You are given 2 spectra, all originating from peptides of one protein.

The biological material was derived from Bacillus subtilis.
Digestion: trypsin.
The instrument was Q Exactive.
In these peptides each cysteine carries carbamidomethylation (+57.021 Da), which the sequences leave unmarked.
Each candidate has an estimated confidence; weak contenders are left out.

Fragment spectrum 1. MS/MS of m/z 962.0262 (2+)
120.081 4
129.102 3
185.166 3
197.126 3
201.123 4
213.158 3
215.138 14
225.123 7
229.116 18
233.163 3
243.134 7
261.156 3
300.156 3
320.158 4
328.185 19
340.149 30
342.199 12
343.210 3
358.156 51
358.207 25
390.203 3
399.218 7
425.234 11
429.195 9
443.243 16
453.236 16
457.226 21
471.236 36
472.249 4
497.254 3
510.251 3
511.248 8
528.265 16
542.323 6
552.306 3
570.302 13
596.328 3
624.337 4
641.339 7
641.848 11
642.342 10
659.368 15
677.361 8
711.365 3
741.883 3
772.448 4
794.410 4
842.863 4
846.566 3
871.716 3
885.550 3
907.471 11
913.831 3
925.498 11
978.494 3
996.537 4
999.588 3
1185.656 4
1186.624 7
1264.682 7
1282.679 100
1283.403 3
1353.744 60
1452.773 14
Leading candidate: EIDLVAPGENILSTLPNK
Estimated probability: 99%
Peak annotations:
y2 261.16
y3 358.21
y6 659.37
y7 772.45
y8 885.55
y9 999.59
y11 1185.66
y12 1282.68
y12++ 641.85
y13 1353.74
y13++ 677.36
b2 243.13
b3 358.16
b4 471.24
b5 570.30
b6 641.34
b12 1264.68
b14 1452.77
y1-H2O 129.10
y6-NH3 642.34
b2-H2O 225.12
b3-H2O 340.15
b4-H2O 453.24
b5-H2O 552.31
a2 215.14
internal-LV-CO 185.17
internal-LS 201.12
internal-LV 213.16
internal-ID 229.12
internal-DLV 328.19
internal-IDL 342.20
internal-PGENI 511.25

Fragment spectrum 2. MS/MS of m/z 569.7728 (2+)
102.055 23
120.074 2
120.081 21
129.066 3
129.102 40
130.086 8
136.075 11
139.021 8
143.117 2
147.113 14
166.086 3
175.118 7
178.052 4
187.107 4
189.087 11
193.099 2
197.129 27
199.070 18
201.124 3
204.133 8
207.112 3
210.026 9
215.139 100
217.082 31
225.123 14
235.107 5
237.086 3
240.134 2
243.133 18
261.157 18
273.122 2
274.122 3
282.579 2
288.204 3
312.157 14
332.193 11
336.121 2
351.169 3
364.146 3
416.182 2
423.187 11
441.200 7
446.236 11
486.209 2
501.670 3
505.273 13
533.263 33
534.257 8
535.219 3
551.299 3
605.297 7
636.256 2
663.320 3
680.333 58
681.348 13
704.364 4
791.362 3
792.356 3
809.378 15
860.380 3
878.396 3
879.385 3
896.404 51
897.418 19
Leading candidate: ELSEFSNANK
Estimated probability: 99%
Peak annotations:
y1 147.11
y2 261.16
y3 332.19
y4 446.24
y5 533.26
y6 680.33
y7 809.38
y8 896.40
b2 243.13
b8 878.40
y1-H2O 129.10
y1-NH3 130.09
y6-NH3 663.32
y7-H2O 791.36
y7-NH3 792.36
y8-NH3 879.39
b2-H2O 225.12
b3-H2O 312.16
b4-H2O 441.20
b8-H2O 860.38
a1 102.06
a2 215.14
internal-SE-CO 189.09
internal-SE-H2O 199.07
internal-LS 201.12
internal-FS-CO 207.11
internal-SE 217.08
internal-FS 235.11
Imm-F 120.08

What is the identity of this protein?
Major intracellular serine protease (isp, P11018).

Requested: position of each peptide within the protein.
ELSEFSNANK (210-219), EIDLVAPGENILSTLPNK (220-237).

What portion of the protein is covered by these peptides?
They account for 28 of the protein's 319 residues (9%).